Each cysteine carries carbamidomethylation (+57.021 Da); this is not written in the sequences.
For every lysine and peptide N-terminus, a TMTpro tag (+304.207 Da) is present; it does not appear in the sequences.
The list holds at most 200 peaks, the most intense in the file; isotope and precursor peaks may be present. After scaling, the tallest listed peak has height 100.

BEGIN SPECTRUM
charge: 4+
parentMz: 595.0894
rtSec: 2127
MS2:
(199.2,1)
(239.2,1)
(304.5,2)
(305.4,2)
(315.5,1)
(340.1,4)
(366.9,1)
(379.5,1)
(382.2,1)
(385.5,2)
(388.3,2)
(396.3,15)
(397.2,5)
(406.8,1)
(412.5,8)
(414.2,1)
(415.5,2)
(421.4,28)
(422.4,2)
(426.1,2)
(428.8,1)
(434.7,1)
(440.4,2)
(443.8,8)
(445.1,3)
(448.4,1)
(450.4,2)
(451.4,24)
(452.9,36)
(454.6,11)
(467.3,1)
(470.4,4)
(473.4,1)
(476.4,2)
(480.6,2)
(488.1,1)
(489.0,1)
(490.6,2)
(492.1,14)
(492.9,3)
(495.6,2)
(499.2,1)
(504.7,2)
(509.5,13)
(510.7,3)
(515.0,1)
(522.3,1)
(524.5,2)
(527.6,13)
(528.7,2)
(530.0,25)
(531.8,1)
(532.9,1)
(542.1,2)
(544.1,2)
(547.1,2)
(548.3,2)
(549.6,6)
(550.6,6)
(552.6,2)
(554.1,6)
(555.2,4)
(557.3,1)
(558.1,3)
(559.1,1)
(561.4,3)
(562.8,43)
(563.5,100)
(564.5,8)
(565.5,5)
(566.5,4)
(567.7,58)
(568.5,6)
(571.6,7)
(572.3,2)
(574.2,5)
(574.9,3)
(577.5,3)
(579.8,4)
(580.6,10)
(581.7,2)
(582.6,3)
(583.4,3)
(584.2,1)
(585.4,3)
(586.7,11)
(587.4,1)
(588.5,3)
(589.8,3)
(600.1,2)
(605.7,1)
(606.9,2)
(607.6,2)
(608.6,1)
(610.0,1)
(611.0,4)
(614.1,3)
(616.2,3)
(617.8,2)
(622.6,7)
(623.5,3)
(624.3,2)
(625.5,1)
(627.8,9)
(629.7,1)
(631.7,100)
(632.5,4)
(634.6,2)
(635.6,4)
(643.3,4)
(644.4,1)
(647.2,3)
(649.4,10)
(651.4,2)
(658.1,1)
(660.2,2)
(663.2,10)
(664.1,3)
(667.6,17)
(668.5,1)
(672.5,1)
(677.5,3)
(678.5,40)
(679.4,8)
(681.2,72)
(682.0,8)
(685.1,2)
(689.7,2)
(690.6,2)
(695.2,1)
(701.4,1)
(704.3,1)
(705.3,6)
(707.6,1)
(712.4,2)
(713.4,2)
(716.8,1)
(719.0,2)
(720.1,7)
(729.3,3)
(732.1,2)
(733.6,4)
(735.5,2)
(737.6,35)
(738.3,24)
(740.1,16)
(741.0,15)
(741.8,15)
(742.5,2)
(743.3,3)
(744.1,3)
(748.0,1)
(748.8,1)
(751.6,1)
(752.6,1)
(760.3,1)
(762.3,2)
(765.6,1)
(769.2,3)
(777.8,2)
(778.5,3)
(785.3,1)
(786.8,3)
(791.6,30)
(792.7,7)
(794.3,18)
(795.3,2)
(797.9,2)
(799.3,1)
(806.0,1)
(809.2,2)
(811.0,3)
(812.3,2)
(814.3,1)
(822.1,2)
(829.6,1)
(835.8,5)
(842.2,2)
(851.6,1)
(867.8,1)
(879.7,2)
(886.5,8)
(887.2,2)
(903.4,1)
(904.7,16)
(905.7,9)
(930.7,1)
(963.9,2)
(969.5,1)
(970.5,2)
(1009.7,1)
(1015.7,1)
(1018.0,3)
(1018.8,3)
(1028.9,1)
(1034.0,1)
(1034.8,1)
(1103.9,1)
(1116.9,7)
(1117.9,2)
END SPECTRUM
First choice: GGSGDILLVHATETDRK (0.99)
Monoisotopic mass: 2376.3258 Da; Precursor mass error: +1.1 ppm; Intensity explained: 59%; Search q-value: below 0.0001; Source protein: Rap guanine nucleotide exchange factor 1 (RAPGEF1, Q13905); Protein positions: 694-710; Protein's organism: Homo sapiens; Measured neutral mass: 2376.328 Da; Stretches of unproven order: G1-G4, T12-E13, T14-R16
Peaks accounted for: 451.4: y1, 412.5: y4++, 527.6: y6++, 562.8: y7++, 631.7: y8++, 421.4: y8+++, 681.2: y9++, 454.6: y9+++, 737.6: y10++, 492.1: y10+++, 794.3: y11++, 530.0: y11+++, 567.7: y12+++, 563.5: b4, 678.5: b5, 791.6: b6, 904.7: b7, 452.9: b7++, 509.5: b8++, 1116.9: b9, 627.8: b10++, 663.2: b11++, 564.5: b4 13C, 679.4: b5 13C, 792.7: b6 13C, 905.7: b7 13C, 1117.9: b9 13C

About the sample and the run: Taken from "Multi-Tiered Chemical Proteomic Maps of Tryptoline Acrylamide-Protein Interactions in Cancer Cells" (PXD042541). The biological material was derived from Homo sapiens. Recorded for this sample: strain: Ramos; material: cells. The sample was digested using trypsin. Fragmentation method: CID. Fragments were measured at unit resolution, so match them within 0.5 m/z.